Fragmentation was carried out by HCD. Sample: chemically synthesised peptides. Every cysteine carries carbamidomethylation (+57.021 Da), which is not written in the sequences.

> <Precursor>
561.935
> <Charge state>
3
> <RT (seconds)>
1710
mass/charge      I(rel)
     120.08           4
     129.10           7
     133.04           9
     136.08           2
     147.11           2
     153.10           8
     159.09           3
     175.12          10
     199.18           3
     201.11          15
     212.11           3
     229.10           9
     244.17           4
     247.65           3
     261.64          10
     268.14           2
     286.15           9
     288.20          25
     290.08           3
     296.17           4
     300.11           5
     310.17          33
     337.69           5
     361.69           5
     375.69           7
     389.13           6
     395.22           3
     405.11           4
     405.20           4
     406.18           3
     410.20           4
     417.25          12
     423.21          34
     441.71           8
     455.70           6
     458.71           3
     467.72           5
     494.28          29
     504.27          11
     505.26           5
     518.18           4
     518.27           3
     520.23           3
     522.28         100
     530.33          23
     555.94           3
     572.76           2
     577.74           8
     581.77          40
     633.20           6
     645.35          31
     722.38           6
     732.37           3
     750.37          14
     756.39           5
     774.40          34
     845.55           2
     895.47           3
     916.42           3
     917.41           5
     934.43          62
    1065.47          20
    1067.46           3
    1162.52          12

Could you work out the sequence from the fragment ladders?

A neutral mass of 1682.783 Da follows from the precursor at m/z 561.935 with charge 3+.

y series | from C-terminus | start H2O + H+ (19.018):
y1 175.12: +156.10 = R
y2 288.20: +113.08 = L/I
y3 417.25: +129.05 = E
y4 530.33: +113.08 = L/I
y5 645.35: +115.02 = D
y6 774.40: +129.05 = E
y7 934.43: +160.03 = C(+57.02)
y8 1065.47: +131.04 = M
y9 1162.52: +97.05 = P
Gap from the last y ion to MH+: 521.27 = an unread stretch

Series: b; read from: N-terminus; start: a proton (1.007):
b2 286.15: +285.14 = a gap (could be E + R, or V + W, in either order)
b3 423.21: +137.06 = H
b4 522.28: +99.07 = V
b6 750.37: +228.09 = a gap (could be M + P, or N + N, in either order)

These steps get as far as <gap 285.14>HVPMCEDLELR, leaving the gaps open. L stands for leucine or isoleucine, which have the same mass.

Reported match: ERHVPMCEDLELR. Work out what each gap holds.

Gap 285.14 -> ER (285.144)
Its calculated mass is 1682.787 Da, and the precursor gives 1682.783.

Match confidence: firm
Fragment assignments:
522.28 b4
934.43 y7
581.77 y9²⁺
774.40 y6
423.21 b3
310.17 b5²⁺
645.35 y5
494.28 a4
288.20 y2
530.33 y4
1065.47 y8
201.11 int(PM-CO)
750.37 b6
417.25 y3
1162.52 y9
504.27 b4-H2O
261.64 b4²⁺
175.12 y1
229.10 int(PM)
133.04 imm. C(cam)
286.15 b2
577.74 b9²⁺
375.69 b6²⁺
633.20 int(PMCED)
389.13 int(PMC)
722.38 a6
455.70 b7²⁺
467.72 y7²⁺
756.39 y6-H2O
917.41 y7-NH3
405.11 int(CED)
405.20 b3-H2O
555.94 precursor-H2O³⁺
212.11 b3²⁺
406.18 b3-NH3
916.42 y7-H2O
290.08 int(CE)
520.23 b8²⁺
458.71 y7-H2O²⁺
732.37 b6-H2O
395.22 a3
572.76 y9-H2O²⁺
268.14 b2-H2O